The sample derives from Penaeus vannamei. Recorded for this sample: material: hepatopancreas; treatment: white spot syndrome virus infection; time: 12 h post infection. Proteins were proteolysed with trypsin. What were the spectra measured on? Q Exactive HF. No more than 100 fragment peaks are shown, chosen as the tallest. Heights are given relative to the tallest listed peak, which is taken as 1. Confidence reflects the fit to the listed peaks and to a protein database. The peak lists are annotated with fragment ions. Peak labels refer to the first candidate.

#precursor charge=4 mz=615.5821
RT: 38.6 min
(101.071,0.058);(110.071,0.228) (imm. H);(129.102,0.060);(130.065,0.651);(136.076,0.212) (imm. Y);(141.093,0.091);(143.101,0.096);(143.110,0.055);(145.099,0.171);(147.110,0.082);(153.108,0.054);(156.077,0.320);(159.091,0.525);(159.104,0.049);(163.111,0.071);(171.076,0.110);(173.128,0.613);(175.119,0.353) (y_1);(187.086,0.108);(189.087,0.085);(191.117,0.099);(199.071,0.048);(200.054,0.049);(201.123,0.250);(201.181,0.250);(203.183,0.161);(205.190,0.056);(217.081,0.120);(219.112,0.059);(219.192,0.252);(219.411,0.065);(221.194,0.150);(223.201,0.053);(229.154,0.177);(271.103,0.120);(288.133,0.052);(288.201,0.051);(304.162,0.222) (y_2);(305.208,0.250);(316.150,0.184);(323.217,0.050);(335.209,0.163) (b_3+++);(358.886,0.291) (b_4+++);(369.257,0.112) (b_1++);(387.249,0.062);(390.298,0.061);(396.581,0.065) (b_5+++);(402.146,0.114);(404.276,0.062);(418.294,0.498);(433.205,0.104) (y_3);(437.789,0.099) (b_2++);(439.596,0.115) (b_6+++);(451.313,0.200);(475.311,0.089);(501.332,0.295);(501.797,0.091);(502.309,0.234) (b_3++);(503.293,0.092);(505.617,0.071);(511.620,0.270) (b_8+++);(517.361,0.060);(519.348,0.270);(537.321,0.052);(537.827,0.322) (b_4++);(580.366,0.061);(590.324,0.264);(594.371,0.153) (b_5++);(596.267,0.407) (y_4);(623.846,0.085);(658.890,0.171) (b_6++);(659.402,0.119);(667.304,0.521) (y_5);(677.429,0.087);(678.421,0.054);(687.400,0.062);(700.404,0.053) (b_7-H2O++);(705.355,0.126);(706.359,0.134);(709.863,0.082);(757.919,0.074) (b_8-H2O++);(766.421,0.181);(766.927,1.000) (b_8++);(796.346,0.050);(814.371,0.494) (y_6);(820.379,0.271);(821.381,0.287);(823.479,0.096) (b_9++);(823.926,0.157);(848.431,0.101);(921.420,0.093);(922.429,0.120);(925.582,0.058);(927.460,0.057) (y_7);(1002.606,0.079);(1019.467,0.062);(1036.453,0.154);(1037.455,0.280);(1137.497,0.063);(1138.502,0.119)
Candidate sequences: {"[iTRAQ8plex]-K[iTRAQ8plex]HEAIETDIFAYEER": 0.99}
PTMs: an iTRAQ 8-plex tag on the N-terminus and an iTRAQ 8-plex tag on K1; Precursor error: +1.6 ppm; Share of listed intensity explained: 35%; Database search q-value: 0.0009; From protein: Spectrin beta chain (C7M84_024728, A0A423U089); Residues: 456-470; Taxon: Penaeus vannamei; Neutral mass: 2458.299 Da; Order taken from the database: T7-D8